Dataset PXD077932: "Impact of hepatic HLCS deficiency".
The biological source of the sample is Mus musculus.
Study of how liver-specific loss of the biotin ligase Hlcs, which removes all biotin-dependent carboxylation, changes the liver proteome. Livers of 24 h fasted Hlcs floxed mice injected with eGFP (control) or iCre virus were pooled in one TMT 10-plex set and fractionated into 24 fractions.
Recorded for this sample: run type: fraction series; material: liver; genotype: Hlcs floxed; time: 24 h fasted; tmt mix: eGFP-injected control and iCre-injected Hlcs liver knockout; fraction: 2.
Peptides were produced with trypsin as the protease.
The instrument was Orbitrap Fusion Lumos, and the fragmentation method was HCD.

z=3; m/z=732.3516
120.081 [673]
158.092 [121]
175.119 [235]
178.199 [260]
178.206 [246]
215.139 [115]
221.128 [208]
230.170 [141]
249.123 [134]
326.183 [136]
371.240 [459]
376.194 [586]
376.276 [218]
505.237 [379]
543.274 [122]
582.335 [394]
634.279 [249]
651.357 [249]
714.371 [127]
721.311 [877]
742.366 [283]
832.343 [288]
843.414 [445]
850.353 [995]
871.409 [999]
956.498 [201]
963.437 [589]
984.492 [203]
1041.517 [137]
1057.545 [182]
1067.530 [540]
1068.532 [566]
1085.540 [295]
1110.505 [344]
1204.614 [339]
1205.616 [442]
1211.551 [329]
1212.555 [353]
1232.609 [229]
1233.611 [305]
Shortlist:
  RLTPNC[+57.0215]EITFIESEEGSGR | 99%
Formula: C91H147N27O34S; Calculated monoisotopic mass: 2194.0324 Da; Precursor mass error: +0.2 ppm; Share of listed intensity explained: 90%; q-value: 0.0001; Protein: Hexokinase-4 (Gck, P52792); Residues: 429-447; Protein's organism: Mus musculus; Precursor neutral mass: 2194.033 Da; Residues the ladder does not order: R1-T3, P4-N5, G16-G18
Matched peaks:
120.081 → imm. F
158.092 → y1-NH3
175.119 → y1
215.139 → internal LT
221.128 → internal TF-CO
249.123 → internal TF
371.240 → b3
376.194 → y4
505.237 → y5
543.274 → b9++
582.335 → b5
634.279 → y6
714.371 → a6
721.311 → y7
742.366 → b6
832.343 → y8-H2O
843.414 → a7
850.353 → y8
871.409 → b7
956.498 → a8
963.437 → y9
984.492 → b8
1057.545 → a9
1067.530 → b9-H2O
1068.532 → b9-H2O isotope
1085.540 → b9
1110.505 → y10
1204.614 → a10
1205.616 → a10 isotope
1211.551 → y11
1212.555 → y11 isotope
1232.609 → b10
1233.611 → b10 isotope